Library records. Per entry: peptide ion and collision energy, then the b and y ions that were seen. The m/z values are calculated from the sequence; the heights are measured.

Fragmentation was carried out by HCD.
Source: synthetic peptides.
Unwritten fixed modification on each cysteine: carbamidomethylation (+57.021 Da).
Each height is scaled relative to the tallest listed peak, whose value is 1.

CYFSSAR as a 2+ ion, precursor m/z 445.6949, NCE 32
175.119 | 0.133 [y1+]
246.156 | 0.023 [y2+]
284.148 | 0.006 [y5++]
324.101 | 0.079 [b2+]
333.188 | 0.087 [y3+]
420.220 | 0.409 [y4+]
471.170 | 0.026 [b3+]
567.289 | 1.000 [y5+]
730.352 | 0.194 [y6+]

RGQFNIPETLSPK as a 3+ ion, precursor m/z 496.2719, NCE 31
147.113 | 0.064 [y1+]
214.130 | 0.016 [b2+]
244.166 | 0.177 [y2+]
245.132 | 0.019 [b4++]
302.154 | 0.098 [b5++]
331.198 | 0.102 [y3+]
342.188 | 0.225 [b3+]
358.696 | 0.049 [b6++]
386.216 | 0.415 [y7++]
442.758 | 0.007 [y8++]
444.282 | 0.022 [y4+]
489.257 | 0.176 [b4+]
545.329 | 0.129 [y5+]
603.300 | 1.000 [b5+]
674.372 | 0.136 [y6+]
716.384 | 0.206 [b6+]
771.425 | 0.886 [y7+]
884.509 | 0.022 [y8+]

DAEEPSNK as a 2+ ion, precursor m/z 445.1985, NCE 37
147.113 | 0.194 [y1+]
187.071 | 0.482 [b2+]
223.124 | 0.127 [y4++]
261.156 | 0.308 [y2+]
316.114 | 0.076 [b3+]
348.188 | 0.320 [y3+]
445.241 | 1.000 [y4+]
574.283 | 0.081 [y5+]
703.326 | 0.088 [y6+]

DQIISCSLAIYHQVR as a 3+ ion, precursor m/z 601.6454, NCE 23
175.119 | 0.008 [y1+]
244.093 | 0.676 [b2+]
274.187 | 0.008 [y2+]
357.177 | 0.250 [b3+]
402.246 | 0.009 [y3+]
443.748 | 0.012 [y7++]
470.261 | 0.060 [b4+]
539.305 | 0.038 [y4+]
543.806 | 0.043 [y9++]
557.293 | 0.026 [b5+]
623.822 | 0.128 [y10++]
667.338 | 0.672 [y11++]
702.368 | 0.086 [y5+]
723.880 | 1.000 [y12++]
780.422 | 0.781 [y13++]
815.452 | 0.045 [y6+]
886.489 | 0.053 [y7+]
1086.605 | 0.010 [y9+]

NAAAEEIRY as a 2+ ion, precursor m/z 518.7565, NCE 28
182.081 | 0.018 [y1+]
186.087 | 0.524 [b2+]
257.124 | 0.299 [b3+]
328.162 | 0.065 [b4+]
338.182 | 0.064 [y2+]
355.179 | 0.008 [y5++]
390.698 | 0.022 [y6++]
426.217 | 0.015 [y7++]
428.220 | 0.009 [b8++]
451.266 | 0.123 [y3+]
457.204 | 0.013 [b5+]
461.735 | 0.011 [y8++]
580.309 | 0.183 [y4+]
586.247 | 0.009 [b6+]
699.331 | 0.003 [b7+]
709.352 | 0.389 [y5+]
780.389 | 0.847 [y6+]
851.426 | 1.000 [y7+]
855.432 | 0.009 [b8+]
922.463 | 0.055 [y8+]

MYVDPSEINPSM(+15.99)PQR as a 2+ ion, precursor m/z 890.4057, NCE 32
175.119 | 0.112 [y1+]
295.111 | 1.000 [b2+]
394.180 | 0.136 [b3+]
400.230 | 0.603 [y3+]
509.206 | 0.087 [b4+]
636.306 | 0.267 [y11++]
731.350 | 0.745 [y6+]
845.393 | 0.583 [y7+]
958.477 | 0.291 [y8+]
1271.605 | 0.571 [y11+]
1386.632 | 0.117 [y12+]

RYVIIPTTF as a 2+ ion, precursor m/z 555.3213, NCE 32
166.086 | 0.223 [y1+]
266.666 | 0.003 [b4++]
267.134 | 0.250 [y2+]
320.172 | 0.004 [b2+]
323.208 | 0.014 [b5++]
368.182 | 0.016 [y3+]
371.734 | 0.007 [b6++]
419.240 | 0.028 [b3+]
422.258 | 0.005 [b7++]
465.234 | 0.160 [y4+]
532.324 | 0.240 [b4+]
578.318 | 0.011 [y5+]
645.408 | 1.000 [b5+]
742.461 | 0.003 [b6+]
843.509 | 0.188 [b7+]
944.556 | 0.083 [b8+]

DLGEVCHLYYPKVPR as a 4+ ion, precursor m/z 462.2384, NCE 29
175.119 | 0.030 [y1+]
186.124 | 0.004 [y3++]
229.118 | 0.138 [b2+]
250.171 | 0.013 [y4++]
272.172 | 0.099 [y2+]
286.140 | 0.047 [b3+]
298.698 | 0.312 [y5++]
371.240 | 0.121 [y3+]
380.229 | 0.092 [y6++]
391.557 | 0.030 [y9+++]
444.901 | 0.134 [y10+++]
461.761 | 0.047 [y7++]
477.924 | 0.199 [y11+++]
499.335 | 0.107 [y4+]
518.303 | 0.072 [y8++]
520.938 | 0.055 [y12+++]
539.945 | 1.000 [y13+++]
577.640 | 0.019 [y14+++]
586.832 | 0.277 [y9++]
596.388 | 0.449 [y5+]
666.848 | 0.304 [y10++]
674.306 | 0.014 [b11++]
716.382 | 0.234 [y11++]
759.451 | 0.075 [y6+]
809.414 | 0.015 [y13++]
922.515 | 0.103 [y7+]
1035.599 | 0.046 [y8+]
1172.657 | 0.005 [y9+]

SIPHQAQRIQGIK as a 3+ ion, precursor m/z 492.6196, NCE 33
147.113 | 0.148 [y1+]
159.113 | 0.014 [y3++]
201.123 | 0.128 [b2+]
260.197 | 0.024 [y2+]
282.150 | 0.009 [b5++]
317.218 | 0.040 [y3+]
435.235 | 0.023 [b4+]
445.277 | 0.009 [y4+]
457.283 | 0.038 [y8++]
521.312 | 0.205 [y9++]
589.841 | 0.318 [y10++]
608.831 | 0.012 [b11++]
638.368 | 1.000 [y11++]
913.558 | 0.040 [y8+]
1041.616 | 0.055 [y9+]

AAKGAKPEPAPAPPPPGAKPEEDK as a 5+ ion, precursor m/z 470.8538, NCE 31
143.081 | 0.028 [b2+]
147.113 | 0.050 [y1+]
200.121 | 0.002 [b5++]
262.140 | 0.077 [y2+]
271.176 | 0.012 [b3+]
284.164 | 0.003 [b9+++]
307.843 | 0.004 [b10+++]
309.142 | 0.022 [y5++]
312.695 | 0.004 [b7++]
324.166 | 0.007 [y9+++]
328.198 | 0.011 [b4+]
340.194 | 0.009 [b11+++]
356.517 | 0.032 [y10+++]
377.216 | 0.013 [b8++]
388.868 | 0.051 [y11+++]
391.182 | 0.023 [y3+]
396.224 | 0.015 [b13+++]
399.235 | 0.066 [b5+]
408.709 | 0.003 [y7++]
421.219 | 0.149 [y12+++]
425.743 | 0.051 [b9++]
437.219 | 0.028 [y8++]
461.261 | 0.552 [b10++]
477.249 | 0.017 [y14+++]
485.746 | 0.520 [y9++]
509.788 | 0.128 [b11++]
520.225 | 0.009 [y4+]
527.330 | 0.011 [b6+]
534.272 | 0.697 [y10++]
545.306 | 1.000 [b12++]
582.798 | 0.309 [y11++]
593.833 | 0.013 [b13++]
617.278 | 0.133 [y5+]
624.383 | 0.008 [b7+]
631.325 | 0.092 [y12++]
651.342 | 0.018 [y19+++]
745.373 | 0.014 [y6+]
753.425 | 0.020 [b8+]
816.410 | 0.011 [y7+]
850.478 | 0.013 [b9+]
873.431 | 0.038 [y8+]
921.515 | 0.057 [b10+]
970.484 | 0.086 [y9+]
1067.537 | 0.028 [y10+]
1164.589 | 0.003 [y11+]

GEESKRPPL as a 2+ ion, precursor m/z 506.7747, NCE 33
187.071 | 0.791 [b2+]
229.155 | 0.218 [y2+]
305.705 | 0.016 [y5++]
316.114 | 0.117 [b3+]
326.207 | 0.574 [y3+]
344.175 | 0.009 [b6++]
349.221 | 0.297 [y6++]
392.701 | 0.024 [b7++]
403.146 | 0.038 [b4+]
413.743 | 0.318 [y7++]
441.227 | 0.016 [b8++]
478.264 | 0.167 [y8++]
482.309 | 0.439 [y4+]
610.404 | 0.383 [y5+]
687.342 | 0.291 [b6+]
697.436 | 1.000 [y6+]
784.395 | 0.023 [b7+]
826.478 | 0.788 [y7+]